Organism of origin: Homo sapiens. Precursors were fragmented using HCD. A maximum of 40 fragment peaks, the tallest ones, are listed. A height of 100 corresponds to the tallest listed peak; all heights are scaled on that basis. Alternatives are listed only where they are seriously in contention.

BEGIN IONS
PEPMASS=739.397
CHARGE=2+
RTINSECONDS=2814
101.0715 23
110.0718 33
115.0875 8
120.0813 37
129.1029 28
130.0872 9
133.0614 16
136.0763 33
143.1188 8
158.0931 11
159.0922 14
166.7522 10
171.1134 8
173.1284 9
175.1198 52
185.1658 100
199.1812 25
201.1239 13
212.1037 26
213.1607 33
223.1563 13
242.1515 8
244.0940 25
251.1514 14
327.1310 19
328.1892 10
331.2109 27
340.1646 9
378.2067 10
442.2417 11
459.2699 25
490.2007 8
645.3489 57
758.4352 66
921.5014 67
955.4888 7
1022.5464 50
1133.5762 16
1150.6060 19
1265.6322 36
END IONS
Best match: VLDQTYLWQGVR
Confidence: 0.99
PTMs: none; Explained intensity: 69%; Bonds covered: 9 of 11; From protein: Translation initiation factor eIF2B subunit epsilon (EIF2B5, Q13144); Protein positions: 390-401; Taxon: Homo sapiens; Residues the ladder does not order: V1-L2, G10-V11
Fragment ions:
m/z 175.1198: y1
m/z 331.2109: y3
m/z 459.2699: y4
m/z 645.3489: y5
m/z 758.4352: y6
m/z 921.5014: y7
m/z 1022.5464: y8
m/z 1150.6060: y9
m/z 1265.6322: y10
m/z 213.1607: b2
m/z 328.1892: b3
m/z 158.0931: y1-NH3
m/z 442.2417: y4-NH3
m/z 1133.5762: y9-NH3
m/z 185.1658: a2
m/z 244.0940: DQ internal
m/z 378.2067: TYL internal
m/z 101.0715: imm(Q)
m/z 136.0763: imm(Y)
m/z 159.0922: imm(W)